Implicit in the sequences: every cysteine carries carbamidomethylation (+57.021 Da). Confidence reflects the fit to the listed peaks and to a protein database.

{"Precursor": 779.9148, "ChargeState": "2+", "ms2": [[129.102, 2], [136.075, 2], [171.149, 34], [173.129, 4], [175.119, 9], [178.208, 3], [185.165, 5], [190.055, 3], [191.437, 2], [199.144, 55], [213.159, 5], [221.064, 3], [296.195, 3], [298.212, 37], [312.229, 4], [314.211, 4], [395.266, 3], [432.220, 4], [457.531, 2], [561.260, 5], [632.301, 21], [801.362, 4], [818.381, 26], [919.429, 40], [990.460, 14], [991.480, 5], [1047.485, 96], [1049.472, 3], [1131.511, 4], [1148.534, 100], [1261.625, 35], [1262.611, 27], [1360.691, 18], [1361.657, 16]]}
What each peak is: {"175.119": "y1", "432.220": "y3", "561.260": "y4", "632.301": "y5", "818.381": "y6", "919.429": "y7", "990.460": "y8", "1047.485": "y9", "1148.534": "y10", "1261.625": "y11", "1360.691": "y12", "199.144": "b2", "298.212": "b3", "1131.511": "y10-17", "171.149": "a2", "185.165": "VL-28 internal", "213.159": "VL internal", "312.229": "VVL internal"}
Call: VVVLTGATWAEQER 0.99
PTMs: none
Formula: C69H111N19O22
Precursor mass error: -0.0 ppm
Cleavages seen: 11 of 13
From protein: E1 ubiquitin-activating enzyme (LOC113501820, A0A7E5WEQ8)
Location: 154-167
Protein's organism: Trichoplusia ni
Precursor neutral mass: 1557.815 Da
Order not shown by the fragments: Q12-E13

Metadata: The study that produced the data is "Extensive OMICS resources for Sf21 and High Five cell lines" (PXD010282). The study covers Spodoptera frugiperda and Trichoplusia ni. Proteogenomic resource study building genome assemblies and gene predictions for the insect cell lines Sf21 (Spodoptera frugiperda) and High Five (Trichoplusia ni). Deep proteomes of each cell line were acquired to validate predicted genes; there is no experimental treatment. Sample conditions: strain: High Five; material: cells; extract: tryptic peptides, high pH reversed-phase prefractionated; method: MaxQuant Andromeda peak list, HCD FTMS. Proteolysis: trypsin. Fragment peaks have been charge-reduced to 1+ wherever their charge could be determined.